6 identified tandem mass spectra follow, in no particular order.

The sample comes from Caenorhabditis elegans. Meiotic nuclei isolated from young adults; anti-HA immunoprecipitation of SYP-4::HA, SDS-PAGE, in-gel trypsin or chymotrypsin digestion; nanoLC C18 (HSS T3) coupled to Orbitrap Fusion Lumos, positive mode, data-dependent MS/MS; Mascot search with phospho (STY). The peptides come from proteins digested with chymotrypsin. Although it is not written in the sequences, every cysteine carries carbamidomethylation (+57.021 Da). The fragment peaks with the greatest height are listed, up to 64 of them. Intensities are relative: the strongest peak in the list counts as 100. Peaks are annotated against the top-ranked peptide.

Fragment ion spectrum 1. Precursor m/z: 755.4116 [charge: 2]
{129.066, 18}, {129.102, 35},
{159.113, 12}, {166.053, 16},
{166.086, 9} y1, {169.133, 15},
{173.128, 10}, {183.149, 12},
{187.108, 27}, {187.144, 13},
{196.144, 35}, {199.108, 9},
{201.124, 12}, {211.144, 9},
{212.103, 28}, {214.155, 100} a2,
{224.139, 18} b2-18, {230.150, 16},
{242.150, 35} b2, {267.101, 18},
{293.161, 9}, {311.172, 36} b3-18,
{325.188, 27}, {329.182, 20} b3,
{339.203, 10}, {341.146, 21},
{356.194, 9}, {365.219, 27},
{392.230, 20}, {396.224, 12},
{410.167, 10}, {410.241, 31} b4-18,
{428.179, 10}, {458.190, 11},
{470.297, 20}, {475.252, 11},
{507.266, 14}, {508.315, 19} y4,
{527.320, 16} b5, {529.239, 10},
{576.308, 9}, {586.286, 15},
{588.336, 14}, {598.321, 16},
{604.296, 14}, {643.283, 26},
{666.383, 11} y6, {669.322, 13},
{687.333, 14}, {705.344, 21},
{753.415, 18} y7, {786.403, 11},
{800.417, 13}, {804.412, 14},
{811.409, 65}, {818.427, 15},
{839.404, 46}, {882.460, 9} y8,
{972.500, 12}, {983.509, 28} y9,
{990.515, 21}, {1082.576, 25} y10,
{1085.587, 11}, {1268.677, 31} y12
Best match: QISVVTESGTKTLF
How sure: almost certain
Neutral mass: 1508.809 Da

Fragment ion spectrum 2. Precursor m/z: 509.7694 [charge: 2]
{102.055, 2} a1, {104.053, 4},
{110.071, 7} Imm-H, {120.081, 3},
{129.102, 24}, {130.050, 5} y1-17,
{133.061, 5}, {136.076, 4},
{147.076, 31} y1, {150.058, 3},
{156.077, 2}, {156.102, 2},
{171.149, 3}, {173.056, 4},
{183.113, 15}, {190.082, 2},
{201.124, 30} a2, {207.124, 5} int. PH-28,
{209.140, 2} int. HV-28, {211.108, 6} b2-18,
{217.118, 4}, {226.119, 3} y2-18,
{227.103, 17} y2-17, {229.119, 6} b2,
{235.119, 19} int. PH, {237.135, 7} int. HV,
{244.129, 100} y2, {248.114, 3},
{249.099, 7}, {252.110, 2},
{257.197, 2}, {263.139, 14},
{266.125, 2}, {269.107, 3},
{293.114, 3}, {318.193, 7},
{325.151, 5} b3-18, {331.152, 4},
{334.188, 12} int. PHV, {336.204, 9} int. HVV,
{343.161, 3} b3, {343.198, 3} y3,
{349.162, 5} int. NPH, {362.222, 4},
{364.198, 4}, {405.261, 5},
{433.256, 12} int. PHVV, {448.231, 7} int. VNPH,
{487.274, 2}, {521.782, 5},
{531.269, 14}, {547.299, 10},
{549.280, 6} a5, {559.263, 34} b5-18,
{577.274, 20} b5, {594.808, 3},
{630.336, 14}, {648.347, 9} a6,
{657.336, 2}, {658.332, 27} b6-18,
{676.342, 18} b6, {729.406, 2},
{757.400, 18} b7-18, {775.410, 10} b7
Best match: EVNPHVVPQ
How sure: almost certain
Neutral mass: 1017.524 Da

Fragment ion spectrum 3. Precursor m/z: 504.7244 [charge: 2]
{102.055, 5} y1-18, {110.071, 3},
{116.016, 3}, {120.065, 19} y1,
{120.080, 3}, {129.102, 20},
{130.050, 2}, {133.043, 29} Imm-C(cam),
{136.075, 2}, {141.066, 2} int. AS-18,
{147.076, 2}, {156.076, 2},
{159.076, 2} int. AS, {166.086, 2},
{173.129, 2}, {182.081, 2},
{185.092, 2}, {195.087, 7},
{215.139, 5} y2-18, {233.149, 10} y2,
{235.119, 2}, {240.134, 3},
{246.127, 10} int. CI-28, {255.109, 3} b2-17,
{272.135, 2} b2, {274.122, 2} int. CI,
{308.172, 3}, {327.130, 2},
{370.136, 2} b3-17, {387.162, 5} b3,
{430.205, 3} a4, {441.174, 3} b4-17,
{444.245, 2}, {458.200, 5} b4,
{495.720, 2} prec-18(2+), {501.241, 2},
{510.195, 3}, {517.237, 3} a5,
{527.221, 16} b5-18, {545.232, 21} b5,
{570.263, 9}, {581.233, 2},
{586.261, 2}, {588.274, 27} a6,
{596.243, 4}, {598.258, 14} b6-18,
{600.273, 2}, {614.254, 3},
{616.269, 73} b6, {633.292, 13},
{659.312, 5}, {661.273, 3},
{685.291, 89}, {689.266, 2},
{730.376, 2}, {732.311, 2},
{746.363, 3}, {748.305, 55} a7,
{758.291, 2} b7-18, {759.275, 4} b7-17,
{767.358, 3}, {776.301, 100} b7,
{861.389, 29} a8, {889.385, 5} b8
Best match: DRDASACIT
How sure: almost certain
Neutral mass: 1007.434 Da

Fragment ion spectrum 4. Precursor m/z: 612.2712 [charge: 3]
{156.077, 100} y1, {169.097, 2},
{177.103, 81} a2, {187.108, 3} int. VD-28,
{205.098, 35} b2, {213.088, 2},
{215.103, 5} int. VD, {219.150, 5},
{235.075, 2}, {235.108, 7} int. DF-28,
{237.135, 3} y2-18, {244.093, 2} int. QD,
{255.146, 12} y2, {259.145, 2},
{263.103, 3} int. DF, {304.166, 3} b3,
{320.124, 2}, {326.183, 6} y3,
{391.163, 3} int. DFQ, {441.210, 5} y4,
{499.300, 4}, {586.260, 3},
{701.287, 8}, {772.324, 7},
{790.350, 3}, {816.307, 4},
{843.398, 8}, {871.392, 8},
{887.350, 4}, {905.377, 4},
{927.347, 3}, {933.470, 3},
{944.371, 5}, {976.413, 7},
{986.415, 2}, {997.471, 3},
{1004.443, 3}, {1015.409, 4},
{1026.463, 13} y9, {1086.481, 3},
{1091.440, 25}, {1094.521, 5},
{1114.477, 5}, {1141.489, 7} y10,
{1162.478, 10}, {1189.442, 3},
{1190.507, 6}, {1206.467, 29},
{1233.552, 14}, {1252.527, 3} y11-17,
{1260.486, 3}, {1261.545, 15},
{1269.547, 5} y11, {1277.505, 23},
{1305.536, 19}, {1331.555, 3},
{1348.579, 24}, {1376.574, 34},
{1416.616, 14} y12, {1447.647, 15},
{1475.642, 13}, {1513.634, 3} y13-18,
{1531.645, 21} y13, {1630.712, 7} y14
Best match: GFVDFQDQRDADDAVH
How sure: almost certain
Neutral mass: 1833.792 Da

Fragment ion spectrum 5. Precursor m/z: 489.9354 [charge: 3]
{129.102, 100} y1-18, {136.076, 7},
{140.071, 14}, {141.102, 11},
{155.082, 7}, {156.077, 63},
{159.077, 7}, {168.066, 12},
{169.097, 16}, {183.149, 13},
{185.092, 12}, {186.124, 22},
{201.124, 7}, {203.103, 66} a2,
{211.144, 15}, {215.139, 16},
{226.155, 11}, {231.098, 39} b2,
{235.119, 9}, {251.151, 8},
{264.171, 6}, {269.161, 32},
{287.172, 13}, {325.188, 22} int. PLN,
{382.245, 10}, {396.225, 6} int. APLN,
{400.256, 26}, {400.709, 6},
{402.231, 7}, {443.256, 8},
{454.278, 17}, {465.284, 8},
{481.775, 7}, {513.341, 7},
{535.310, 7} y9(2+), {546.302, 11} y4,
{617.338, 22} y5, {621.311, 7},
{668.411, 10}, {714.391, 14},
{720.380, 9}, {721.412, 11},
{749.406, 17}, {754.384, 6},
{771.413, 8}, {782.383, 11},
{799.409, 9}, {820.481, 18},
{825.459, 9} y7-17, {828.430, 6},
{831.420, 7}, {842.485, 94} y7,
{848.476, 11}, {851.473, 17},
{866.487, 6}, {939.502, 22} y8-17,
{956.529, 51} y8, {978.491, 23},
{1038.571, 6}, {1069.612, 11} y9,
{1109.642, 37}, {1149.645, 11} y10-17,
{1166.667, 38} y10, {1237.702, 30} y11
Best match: TEAPLNPKANREK
How sure: almost certain
Neutral mass: 1466.784 Da

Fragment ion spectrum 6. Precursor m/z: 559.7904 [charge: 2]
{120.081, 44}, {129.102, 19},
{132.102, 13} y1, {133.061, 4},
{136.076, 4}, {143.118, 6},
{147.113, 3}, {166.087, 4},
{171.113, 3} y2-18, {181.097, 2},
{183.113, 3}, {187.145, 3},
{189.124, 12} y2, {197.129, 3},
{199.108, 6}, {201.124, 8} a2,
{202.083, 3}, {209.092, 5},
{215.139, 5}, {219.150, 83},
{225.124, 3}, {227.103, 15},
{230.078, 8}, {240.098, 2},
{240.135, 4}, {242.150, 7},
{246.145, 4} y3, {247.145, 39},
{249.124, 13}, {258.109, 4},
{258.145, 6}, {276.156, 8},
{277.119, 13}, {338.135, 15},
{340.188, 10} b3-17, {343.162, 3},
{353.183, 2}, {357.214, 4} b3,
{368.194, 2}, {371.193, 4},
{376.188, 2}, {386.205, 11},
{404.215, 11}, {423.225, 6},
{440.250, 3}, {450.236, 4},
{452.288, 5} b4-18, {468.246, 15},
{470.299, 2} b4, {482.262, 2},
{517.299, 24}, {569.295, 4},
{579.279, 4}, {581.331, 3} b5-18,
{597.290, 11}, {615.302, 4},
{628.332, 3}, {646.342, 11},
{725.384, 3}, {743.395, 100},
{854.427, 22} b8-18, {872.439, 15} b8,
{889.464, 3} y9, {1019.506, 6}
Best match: EVKLEESGGGL isolated at M+1
How sure: almost certain
Neutral mass: 1117.566 Da (M+1 peak)
Probably co-isolated: VFEPELQEK (2+, m/z 559.79): 147.113 = y1, 247.145 = b2, 276.156 = y2, 376.188 = b3, 404.215 = y3, 517.299 = y4, 646.342 = y5, 743.395 = y6, 1019.506 = y8